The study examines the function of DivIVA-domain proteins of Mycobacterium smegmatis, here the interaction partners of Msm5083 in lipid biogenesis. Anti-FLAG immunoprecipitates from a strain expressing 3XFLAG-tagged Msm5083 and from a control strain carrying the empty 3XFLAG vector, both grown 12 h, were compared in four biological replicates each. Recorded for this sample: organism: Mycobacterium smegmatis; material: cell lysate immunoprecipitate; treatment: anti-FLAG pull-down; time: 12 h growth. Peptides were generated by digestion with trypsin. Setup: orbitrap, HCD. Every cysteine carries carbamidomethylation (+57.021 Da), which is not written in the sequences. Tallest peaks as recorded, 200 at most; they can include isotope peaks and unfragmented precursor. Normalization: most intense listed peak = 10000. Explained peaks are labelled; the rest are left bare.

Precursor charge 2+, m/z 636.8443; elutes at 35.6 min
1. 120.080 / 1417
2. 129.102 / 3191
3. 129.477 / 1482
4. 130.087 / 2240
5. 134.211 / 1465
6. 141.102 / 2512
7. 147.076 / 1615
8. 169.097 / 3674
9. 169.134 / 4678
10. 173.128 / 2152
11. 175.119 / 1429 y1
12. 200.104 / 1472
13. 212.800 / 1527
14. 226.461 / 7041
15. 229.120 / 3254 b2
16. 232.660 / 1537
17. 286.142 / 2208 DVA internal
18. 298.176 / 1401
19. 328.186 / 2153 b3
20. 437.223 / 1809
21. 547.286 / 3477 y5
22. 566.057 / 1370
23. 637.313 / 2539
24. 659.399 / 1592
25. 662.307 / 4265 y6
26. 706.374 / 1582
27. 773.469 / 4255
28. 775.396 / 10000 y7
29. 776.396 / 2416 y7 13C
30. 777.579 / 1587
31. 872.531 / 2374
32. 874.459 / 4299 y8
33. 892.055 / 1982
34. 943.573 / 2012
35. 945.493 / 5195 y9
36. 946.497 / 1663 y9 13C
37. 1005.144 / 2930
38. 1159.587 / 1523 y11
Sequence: IDVAVIDTAAER
How sure: 0.99
Intensity explained: 41% | Backbone bonds with an ion: 8 of 11 | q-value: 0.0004 | Observed mass: 1271.674 Da | Order not shown by the fragments: T8-E11